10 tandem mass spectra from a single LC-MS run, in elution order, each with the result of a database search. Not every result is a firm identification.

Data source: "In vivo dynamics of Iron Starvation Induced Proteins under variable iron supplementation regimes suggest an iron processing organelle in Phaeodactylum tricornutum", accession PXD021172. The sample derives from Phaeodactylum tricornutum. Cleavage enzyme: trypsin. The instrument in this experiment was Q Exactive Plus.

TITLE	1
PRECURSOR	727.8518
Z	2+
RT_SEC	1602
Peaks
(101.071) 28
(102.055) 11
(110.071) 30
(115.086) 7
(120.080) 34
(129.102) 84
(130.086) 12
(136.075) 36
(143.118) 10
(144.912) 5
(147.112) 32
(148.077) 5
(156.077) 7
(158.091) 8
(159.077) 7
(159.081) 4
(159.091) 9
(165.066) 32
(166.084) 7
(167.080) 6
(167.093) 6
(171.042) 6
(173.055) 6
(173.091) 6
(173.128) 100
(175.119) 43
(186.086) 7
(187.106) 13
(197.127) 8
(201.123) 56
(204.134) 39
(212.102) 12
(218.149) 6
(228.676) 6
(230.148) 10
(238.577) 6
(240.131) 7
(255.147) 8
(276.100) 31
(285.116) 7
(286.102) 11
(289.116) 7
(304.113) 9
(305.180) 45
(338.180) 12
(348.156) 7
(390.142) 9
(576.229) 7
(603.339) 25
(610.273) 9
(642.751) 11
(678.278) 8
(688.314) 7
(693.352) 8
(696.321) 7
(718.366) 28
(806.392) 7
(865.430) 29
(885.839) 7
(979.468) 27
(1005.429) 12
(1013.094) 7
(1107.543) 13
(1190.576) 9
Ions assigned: -
Best match: no peptide assigned

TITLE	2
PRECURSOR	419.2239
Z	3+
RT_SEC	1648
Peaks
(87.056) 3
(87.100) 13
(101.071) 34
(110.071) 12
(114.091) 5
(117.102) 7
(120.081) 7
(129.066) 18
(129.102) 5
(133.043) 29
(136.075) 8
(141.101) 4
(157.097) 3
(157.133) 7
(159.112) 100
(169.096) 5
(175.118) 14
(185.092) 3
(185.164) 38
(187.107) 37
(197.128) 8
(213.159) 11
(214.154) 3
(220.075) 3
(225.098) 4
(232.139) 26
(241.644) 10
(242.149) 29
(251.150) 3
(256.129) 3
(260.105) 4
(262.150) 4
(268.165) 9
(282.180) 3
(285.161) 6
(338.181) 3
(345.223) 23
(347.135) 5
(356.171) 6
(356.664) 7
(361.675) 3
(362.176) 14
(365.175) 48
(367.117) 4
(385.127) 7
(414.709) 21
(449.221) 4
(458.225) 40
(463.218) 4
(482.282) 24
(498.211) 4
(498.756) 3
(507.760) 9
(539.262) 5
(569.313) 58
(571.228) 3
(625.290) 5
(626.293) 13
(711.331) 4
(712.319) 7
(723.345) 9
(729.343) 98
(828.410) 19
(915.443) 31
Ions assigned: 159.112 -> VS-CO internal | 729.343 -> y6 | 569.313 -> y5 | 365.175 -> y6²⁺ | 458.225 -> y8²⁺ | 185.164 -> IV-CO internal | 187.107 -> VS internal | 101.071 -> a2 | 915.443 -> y8 | 242.149 -> b3 | 133.043 -> immonium C(cam) | 232.139 -> y2 | 482.282 -> y4 | 345.223 -> y3 | 414.709 -> y7²⁺ | 828.410 -> y7 | 129.066 -> b2 | 175.118 -> y1 | 110.071 -> immonium H | 213.159 -> IV internal | 241.644 -> y4²⁺ | 507.760 -> y9²⁺ | 356.664 -> y6-NH3²⁺ | 712.319 -> y6-NH3 | 385.127 -> C[Carbamidomethyl]SH internal | 285.161 -> y5²⁺ | 356.171 -> y6-H2O²⁺ | 347.135 -> SVC[Carbamidomethyl] internal | 169.096 -> VS-H2O internal | 260.105 -> VC[Carbamidomethyl] internal | 498.211 -> C[Carbamidomethyl]SHL internal | 225.098 -> SH internal | 449.221 -> y8-H2O²⁺ | 711.331 -> y6-H2O | 367.117 -> C[Carbamidomethyl]SH-H2O internal | 338.181 -> SHL internal | 251.150 -> HL internal | 214.154 -> a3 | 498.756 -> y9-H2O²⁺
Best match: GAIVSVC[Carbamidomethyl]SHLGR (99%)
PTMs: carbamidomethylation on C7
Formula: C52H90N18O16S
Monoisotopic mass: 1254.6503 Da
From protein: Phosphoglycerate kinase (PGK1, Q9M7P7)
Residues: 94-105
Order not shown by the fragments: G1-A2

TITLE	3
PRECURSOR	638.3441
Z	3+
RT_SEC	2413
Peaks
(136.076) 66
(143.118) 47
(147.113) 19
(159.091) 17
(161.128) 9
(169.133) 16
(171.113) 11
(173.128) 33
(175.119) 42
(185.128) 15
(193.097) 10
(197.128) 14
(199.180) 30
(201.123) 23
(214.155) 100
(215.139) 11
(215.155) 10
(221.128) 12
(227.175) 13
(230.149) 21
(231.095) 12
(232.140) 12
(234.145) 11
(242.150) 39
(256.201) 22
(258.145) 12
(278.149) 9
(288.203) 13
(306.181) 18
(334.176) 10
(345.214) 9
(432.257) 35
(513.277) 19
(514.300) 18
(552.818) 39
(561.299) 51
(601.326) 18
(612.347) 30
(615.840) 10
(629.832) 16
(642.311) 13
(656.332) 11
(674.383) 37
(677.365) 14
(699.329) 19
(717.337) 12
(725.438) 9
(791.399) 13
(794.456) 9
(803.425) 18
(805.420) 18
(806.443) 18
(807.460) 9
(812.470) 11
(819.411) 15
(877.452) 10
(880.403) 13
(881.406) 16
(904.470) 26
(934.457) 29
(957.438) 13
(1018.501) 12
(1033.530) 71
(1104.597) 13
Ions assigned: 561.299 -> y5 | 175.119 -> y1 | 674.383 -> y6 | 432.257 -> y4 | 199.180 -> a2 | 904.470 -> y8 | 803.425 -> y7 | 227.175 -> b2 | 1104.597 -> y10 | 258.145 -> TVG internal | 232.140 -> y2 | 877.452 -> b8-H2O
Best match: ILSQHQTSLTELETVGR via the M+1 peak (99%)
PTMs: none
Formula: C81H138N24O29
Monoisotopic mass: 1911.0062 Da
From protein: Nucleoporin NSP1-like C-terminal domain-containing protein (PTTT1_LOCUS17489, A0A8J9T186)
Residues: 477-493
Order not shown by the fragments: S3-T7, S8-L9, T14-V15

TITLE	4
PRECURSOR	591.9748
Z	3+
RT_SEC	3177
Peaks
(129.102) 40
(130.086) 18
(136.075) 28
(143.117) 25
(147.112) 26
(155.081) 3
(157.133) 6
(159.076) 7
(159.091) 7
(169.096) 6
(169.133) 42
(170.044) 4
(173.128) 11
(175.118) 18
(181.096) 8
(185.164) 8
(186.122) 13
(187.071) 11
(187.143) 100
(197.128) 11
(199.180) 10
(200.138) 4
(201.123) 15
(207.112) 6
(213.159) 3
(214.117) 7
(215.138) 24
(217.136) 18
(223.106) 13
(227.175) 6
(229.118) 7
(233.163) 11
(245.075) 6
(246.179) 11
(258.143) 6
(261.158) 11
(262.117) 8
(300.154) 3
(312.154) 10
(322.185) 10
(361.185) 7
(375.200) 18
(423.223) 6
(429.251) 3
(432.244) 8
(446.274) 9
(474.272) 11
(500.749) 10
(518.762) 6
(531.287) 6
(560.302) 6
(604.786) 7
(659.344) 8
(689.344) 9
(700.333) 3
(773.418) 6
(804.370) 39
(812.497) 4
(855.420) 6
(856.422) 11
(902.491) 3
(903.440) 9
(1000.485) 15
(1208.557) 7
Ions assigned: 129.102 -> y1-H2O | 804.370 -> y7 | 147.112 -> y1 | 375.200 -> b3 | 130.086 -> y1-NH3 | 1000.485 -> y9 | 261.158 -> b2 | 474.272 -> b4 | 233.163 -> a2 | 246.179 -> y2 | 500.749 -> y9²⁺ | 312.154 -> PVD internal | 446.274 -> a4 | 689.344 -> y6 | 903.440 -> y8 | 432.244 -> y4 | 361.185 -> FNV internal | 560.302 -> y5 | 773.418 -> b7 | 300.154 -> IGE internal
Best match: IFNVIGEPVDEQGEVK via the M+1 peak (99%)
PTMs: none
Formula: C79H125N19O27
Monoisotopic mass: 1771.8992 Da
From protein: ATP synthase subunit beta, chloroplastic (atpB, A0T0D2)
Residues: 94-109
Order not shown by the fragments: I1-F2, I5-E7, G13-E14

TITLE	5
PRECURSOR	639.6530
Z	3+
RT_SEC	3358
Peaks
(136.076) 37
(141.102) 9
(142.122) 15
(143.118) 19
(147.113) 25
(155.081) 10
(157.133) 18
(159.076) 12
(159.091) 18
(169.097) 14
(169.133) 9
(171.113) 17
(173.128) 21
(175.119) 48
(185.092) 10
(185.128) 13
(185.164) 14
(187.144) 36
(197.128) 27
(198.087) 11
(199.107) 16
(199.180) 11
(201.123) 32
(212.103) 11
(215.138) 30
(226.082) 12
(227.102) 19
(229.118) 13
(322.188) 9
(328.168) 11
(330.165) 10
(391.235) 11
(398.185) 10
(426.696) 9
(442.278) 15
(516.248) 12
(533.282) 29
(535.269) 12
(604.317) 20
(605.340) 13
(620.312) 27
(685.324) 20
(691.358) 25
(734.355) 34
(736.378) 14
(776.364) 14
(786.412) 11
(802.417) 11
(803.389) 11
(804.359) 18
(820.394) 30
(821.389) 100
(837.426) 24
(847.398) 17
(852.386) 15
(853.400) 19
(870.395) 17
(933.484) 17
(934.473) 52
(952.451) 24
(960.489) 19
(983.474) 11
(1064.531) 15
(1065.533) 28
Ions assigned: 821.389 -> y7 | 934.473 -> y8 | 175.119 -> y1 | 734.355 -> y6 | 533.282 -> y4 | 620.312 -> y5 | 804.359 -> y7-NH3 | 870.395 -> b9 | 852.386 -> b9-H2O | 226.082 -> b2-NH3 | 983.474 -> b10 | 322.188 -> y2
Best match: QNPN[Deamidated]GSITGIISNSPNFR (45%); or Q[Deamidated]NPNGSITGIISNSPNFR (30%); or QN[Deamidated]PNGSITGIISNSPNFR (10%)
From protein: Cathepsin propeptide inhibitor domain-containing protein (PTTT1_LOCUS478, A0A8J9SWT6)
Residues: 592-609

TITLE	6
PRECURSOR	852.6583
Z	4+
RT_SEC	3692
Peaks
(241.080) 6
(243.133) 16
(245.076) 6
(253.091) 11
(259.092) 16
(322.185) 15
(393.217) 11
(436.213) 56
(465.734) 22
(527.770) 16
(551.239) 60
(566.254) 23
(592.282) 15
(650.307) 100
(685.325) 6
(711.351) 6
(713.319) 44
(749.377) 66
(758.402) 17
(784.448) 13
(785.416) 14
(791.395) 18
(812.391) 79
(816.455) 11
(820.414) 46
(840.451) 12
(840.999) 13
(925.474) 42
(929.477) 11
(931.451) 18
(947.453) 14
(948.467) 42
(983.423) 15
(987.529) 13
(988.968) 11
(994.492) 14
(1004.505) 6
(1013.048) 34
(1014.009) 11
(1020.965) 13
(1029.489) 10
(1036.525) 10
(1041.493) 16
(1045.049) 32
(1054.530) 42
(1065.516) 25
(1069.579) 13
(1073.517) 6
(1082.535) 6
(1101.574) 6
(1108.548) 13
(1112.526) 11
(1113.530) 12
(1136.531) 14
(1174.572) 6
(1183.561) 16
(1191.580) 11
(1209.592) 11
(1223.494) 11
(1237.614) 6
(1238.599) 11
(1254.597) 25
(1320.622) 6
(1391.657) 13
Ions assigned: 650.307 -> y6 | 812.391 -> b7 | 749.377 -> y7 | 551.239 -> y5 | 436.213 -> y4 | 820.414 -> y8 | 713.319 -> b6 | 948.467 -> y9 | 925.474 -> b8 | 1254.597 -> b11 | 566.254 -> b5 | 465.734 -> y9-H2O²⁺ | 931.451 -> y9-NH3 | 1183.561 -> b10 | 259.092 -> EE internal | 243.133 -> IE internal | 592.282 -> b10²⁺ | 322.185 -> b3 | 947.453 -> y18²⁺ | 1136.531 -> prec³⁺ | 1020.965 -> y19²⁺ | 253.091 -> HD internal | 988.968 -> y19-CH4SO²⁺ | 241.080 -> EE-H2O internal | 685.325 -> a6 | 245.076 -> DE internal
Best match: AIHDEFVIEEALM[Oxidation]TTVHAM[Dioxidation]TATQAVVDSSSR (80%); or anything else (20%)

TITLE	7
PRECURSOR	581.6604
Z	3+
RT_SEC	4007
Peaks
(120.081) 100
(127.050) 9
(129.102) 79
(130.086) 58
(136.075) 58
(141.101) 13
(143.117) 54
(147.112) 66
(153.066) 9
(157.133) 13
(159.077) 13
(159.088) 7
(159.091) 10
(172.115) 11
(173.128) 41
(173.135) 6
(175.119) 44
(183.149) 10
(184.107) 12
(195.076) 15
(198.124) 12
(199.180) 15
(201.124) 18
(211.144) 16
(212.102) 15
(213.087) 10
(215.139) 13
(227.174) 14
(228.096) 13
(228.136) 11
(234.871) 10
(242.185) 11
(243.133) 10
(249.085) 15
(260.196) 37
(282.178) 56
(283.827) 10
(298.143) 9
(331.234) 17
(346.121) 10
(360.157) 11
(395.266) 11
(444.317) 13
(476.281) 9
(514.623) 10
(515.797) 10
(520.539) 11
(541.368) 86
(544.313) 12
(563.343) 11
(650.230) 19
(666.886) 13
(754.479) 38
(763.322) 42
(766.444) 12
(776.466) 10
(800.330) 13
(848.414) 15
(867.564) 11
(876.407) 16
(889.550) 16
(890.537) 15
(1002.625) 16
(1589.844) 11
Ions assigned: 541.368 -> y5 | 129.102 -> y1-H2O | 147.112 -> y1 | 130.086 -> y1-NH3 | 282.178 -> PLA internal | 763.322 -> b7 | 754.479 -> y7 | 260.196 -> y2 | 331.234 -> y3 | 876.407 -> b8 | 848.414 -> a8 | 195.076 -> b2-NH3 | 212.102 -> b2 | 444.317 -> y4 | 184.107 -> a2 | 766.444 -> y14²⁺ | 395.266 -> PLAI internal | 242.185 -> y2-H2O | 867.564 -> y8
Best match: NPAESEIIINVPLAIK with a sodium ion in place of a proton (+21.982 Da) (unlocalised) (90%)

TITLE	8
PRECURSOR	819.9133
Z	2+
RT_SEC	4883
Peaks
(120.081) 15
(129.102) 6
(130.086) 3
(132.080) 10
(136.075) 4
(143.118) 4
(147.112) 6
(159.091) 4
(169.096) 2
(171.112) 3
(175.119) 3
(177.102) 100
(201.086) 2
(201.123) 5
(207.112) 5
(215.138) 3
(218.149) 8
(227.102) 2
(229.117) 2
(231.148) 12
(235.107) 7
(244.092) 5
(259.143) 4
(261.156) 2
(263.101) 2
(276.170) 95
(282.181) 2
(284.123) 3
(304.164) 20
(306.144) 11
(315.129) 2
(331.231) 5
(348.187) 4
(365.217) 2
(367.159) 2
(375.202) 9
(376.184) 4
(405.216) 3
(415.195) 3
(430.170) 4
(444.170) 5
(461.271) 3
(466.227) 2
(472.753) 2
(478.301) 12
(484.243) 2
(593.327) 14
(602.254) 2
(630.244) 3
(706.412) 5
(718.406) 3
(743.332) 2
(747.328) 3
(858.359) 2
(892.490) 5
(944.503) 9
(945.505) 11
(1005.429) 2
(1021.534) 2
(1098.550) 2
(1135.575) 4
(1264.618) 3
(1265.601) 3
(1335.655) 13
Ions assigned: 177.102 -> a1 | 276.170 -> a2 | 304.164 -> b2 | 120.081 -> immonium F | 593.327 -> y5 | 1335.655 -> y11 | 478.301 -> y4 | 375.202 -> b3 | 218.149 -> y2 | 235.107 -> DF-CO internal | 129.102 -> y1-H2O | 147.112 -> y1 | 706.412 -> y6 | 244.092 -> EN internal | 444.170 -> AENE internal | 892.490 -> y7 | 331.231 -> y3 | 201.123 -> y2-NH3 | 159.091 -> immonium W | 143.118 -> VA-CO internal | 1135.575 -> y9 | 376.184 -> IDF internal | 430.170 -> NEW internal | 461.271 -> y4-NH3 | 747.328 -> b6 | 1264.618 -> y10 | 130.086 -> y1-NH3 | 415.195 -> WID internal | 171.112 -> VA internal | 315.129 -> AEN internal | 201.086 -> AE internal | 1021.534 -> y8 | 263.101 -> DF internal | 229.117 -> ID internal
Best match: [Carbamidomethyl]-FVAENEWIDFLAK (70%); or anything else (30%)

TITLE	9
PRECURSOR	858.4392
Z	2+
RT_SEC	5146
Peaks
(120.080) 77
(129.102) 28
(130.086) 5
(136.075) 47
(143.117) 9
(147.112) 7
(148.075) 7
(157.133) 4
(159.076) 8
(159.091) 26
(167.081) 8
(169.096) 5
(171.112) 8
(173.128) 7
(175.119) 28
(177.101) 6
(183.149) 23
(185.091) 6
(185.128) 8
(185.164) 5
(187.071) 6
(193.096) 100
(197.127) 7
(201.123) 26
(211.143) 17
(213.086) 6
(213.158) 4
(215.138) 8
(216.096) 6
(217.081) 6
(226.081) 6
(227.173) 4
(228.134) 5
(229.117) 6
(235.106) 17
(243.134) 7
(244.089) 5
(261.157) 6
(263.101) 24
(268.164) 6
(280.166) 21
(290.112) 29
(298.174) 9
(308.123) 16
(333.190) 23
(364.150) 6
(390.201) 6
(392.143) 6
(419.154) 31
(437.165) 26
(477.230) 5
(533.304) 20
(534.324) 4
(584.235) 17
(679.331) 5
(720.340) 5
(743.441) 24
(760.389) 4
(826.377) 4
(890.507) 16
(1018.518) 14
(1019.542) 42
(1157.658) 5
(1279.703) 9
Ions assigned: 193.096 -> a1 | 120.080 -> immonium F | 136.075 -> immonium Y | 1019.542 -> y8 | 419.154 -> b3-H2O | 290.112 -> b2-H2O | 129.102 -> y1-H2O | 201.123 -> IS internal | 437.165 -> b3 | 159.091 -> immonium W | 743.441 -> y6 | 333.190 -> y2 | 183.149 -> PI-CO internal | 280.166 -> PIS-H2O internal | 533.304 -> y4 | 584.235 -> b4 | 211.143 -> PI internal | 308.123 -> b2 | 890.507 -> y7 | 1279.703 -> y10 | 298.174 -> PIS internal | 215.138 -> IE-CO internal | 147.112 -> y1 | 173.128 -> IS-CO internal | 243.134 -> IE internal | 217.081 -> SE internal | 390.201 -> EFI internal | 261.157 -> FI internal | 364.150 -> SEF internal | 130.086 -> y1-NH3 | 477.230 -> SEFI internal
Best match: [Carbamidomethyl]-YSEFIEFPISIWK (70%); or anything else (30%)

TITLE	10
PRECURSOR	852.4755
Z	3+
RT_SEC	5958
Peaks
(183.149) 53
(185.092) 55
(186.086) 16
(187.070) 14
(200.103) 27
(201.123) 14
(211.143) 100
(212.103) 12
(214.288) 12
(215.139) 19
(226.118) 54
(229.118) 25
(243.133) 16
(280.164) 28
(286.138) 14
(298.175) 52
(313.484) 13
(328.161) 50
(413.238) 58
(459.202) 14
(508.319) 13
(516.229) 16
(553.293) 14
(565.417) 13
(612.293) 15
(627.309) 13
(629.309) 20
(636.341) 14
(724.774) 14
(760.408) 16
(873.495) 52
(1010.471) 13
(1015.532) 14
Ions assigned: 211.143 -> y2-H2O | 413.238 -> y4 | 298.175 -> y3-H2O | 328.161 -> b3 | 200.103 -> b2 | 629.309 -> b6 | 516.229 -> b5 | 459.202 -> b4
Best match: [Carbamidomethyl]-AAQMGILALMVHEQLGVPIIPSLP (40%); or anything else (60%)